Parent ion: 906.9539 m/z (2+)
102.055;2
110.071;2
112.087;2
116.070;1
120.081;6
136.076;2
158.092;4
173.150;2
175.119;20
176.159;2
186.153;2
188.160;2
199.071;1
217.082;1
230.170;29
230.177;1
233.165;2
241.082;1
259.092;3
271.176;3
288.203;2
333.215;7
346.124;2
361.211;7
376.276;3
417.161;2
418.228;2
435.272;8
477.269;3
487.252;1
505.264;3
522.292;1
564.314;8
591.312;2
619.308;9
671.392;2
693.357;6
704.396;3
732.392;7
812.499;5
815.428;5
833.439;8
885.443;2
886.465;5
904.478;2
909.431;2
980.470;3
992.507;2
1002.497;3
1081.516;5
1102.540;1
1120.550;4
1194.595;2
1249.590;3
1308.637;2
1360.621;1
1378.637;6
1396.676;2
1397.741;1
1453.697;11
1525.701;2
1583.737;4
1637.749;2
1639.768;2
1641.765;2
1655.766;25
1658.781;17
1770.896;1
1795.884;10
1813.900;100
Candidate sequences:
- (tmt)-MGSNLTASEEEFLR (near certain)
Modified residues: a TMT 6/10/11-plex tag on the N-terminus; Chemical formula: C74[13C]4H126N19[15N]O27S; Precursor mass error: +0.3 ppm; Bonds covered: 12 of 13; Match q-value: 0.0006; Source protein: Beta-catenin-interacting protein 1 (CTNNBIP1, Q9NSA3); Location: 29-42; Protein's organism: Homo sapiens
Matched peaks: 102.06 imm E; 112.09 imm R-17; 120.08 imm F; 158.09 y1-17; 175.12 y1; 230.17 cleaved tag; 271.18 y2-17; 288.20 y2; 333.22 a1; 346.12 int. SEE; 361.21 b1; 417.16 int. ASEE; 418.23 b2; 435.27 y3; 477.27 a3; 487.25 b3-18; 505.26 b3; 564.31 y4; 591.31 a4; 619.31 b4; 693.36 y5; 704.40 a5; 732.39 b5; 815.43 b6-18; 833.44 b6; 886.47 b7-18; 904.48 b7; 909.43 y7; 980.47 y8; 1081.52 y9; 1102.54 b9-18; 1120.55 b9; 1194.60 y10; 1249.59 b10; 1308.64 y11; 1360.62 b11-18; 1378.64 b11; 1525.70 b12

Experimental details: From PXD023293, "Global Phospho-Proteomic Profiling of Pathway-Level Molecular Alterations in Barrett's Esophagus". Sample from Homo sapiens. Sample details: material: esophageal biopsy; multiplexed: Barrett's esophagus, paired adjacent normal and non-Barrett's control biopsies. The proteins were cleaved with trypsin. The peptides were measured on Q Exactive HF-X. Fragment m/z values are singly charged equivalents where a charge could be assigned, and as recorded otherwise.